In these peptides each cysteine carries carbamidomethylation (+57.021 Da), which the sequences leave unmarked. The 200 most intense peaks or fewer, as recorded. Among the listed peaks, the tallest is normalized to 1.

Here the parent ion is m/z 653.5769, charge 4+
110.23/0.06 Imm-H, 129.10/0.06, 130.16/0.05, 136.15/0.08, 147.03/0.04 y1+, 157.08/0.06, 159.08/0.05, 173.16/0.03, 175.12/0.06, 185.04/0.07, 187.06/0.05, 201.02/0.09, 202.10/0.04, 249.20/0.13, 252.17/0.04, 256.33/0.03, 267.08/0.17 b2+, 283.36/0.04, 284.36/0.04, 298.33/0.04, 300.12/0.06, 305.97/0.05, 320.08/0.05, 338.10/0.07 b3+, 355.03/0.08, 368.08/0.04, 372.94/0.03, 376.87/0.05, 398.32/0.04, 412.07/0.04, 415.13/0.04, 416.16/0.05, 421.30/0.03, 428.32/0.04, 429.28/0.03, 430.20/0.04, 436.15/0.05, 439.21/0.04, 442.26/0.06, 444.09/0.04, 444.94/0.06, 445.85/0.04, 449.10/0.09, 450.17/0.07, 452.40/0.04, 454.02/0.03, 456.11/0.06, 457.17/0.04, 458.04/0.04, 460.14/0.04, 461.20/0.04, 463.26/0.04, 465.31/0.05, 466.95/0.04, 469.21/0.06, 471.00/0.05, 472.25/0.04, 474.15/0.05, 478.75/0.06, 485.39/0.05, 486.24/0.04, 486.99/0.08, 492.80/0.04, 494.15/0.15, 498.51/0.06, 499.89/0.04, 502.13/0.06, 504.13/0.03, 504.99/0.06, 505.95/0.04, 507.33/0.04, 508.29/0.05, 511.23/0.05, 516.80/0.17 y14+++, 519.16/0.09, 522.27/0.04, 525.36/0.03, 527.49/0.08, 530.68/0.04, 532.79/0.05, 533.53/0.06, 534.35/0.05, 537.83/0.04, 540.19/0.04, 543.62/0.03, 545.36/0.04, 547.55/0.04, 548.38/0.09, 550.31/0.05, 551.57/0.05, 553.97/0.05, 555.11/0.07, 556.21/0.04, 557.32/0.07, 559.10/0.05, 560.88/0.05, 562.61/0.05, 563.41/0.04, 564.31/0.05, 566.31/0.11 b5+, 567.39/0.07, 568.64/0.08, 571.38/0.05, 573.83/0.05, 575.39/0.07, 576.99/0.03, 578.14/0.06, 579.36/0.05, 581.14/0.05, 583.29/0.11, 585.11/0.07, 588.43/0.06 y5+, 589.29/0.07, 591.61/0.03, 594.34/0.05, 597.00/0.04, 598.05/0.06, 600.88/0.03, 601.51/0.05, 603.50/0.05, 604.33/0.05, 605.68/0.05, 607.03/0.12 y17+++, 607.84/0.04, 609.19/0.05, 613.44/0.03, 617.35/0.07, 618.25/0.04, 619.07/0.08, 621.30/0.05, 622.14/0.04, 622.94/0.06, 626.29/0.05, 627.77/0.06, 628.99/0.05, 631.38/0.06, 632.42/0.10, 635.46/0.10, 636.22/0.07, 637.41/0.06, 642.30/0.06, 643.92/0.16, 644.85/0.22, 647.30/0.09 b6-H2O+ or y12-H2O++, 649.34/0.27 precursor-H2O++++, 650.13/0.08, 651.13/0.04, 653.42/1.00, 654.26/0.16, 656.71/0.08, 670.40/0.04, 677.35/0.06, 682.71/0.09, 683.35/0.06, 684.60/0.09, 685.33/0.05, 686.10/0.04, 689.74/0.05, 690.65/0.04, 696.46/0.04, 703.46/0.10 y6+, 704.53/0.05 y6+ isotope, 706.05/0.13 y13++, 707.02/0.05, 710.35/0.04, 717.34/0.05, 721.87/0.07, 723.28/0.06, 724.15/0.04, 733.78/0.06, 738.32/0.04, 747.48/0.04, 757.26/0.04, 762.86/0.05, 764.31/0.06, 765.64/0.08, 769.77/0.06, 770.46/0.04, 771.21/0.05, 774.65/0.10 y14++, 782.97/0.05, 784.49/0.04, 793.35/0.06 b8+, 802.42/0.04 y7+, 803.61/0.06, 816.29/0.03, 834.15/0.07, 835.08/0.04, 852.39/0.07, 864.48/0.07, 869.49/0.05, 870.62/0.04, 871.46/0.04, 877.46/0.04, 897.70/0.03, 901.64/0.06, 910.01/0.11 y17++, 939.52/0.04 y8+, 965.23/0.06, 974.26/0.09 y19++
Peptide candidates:
- EHAEVVGADGVHVGTVDHVDGDRIK	secure
Molecular formula: C110H175N35O39
Error: -0.1 ppm
Bond coverage: 12 of 24
Order not shown by the fragments: E1-H2, E4-V5, G7-A8, D9-V11, V13-D17, G21-I24

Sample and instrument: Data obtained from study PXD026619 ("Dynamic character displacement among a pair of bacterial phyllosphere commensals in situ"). Organisms in this study: Rhizobium sp. Leaf68 and Sphingomonas sp. Leaf257. The protease here was trypsin. Fragmentation by HCD; spectra measured on Orbitrap Fusion. Fragment tolerance: 0.5 m/z.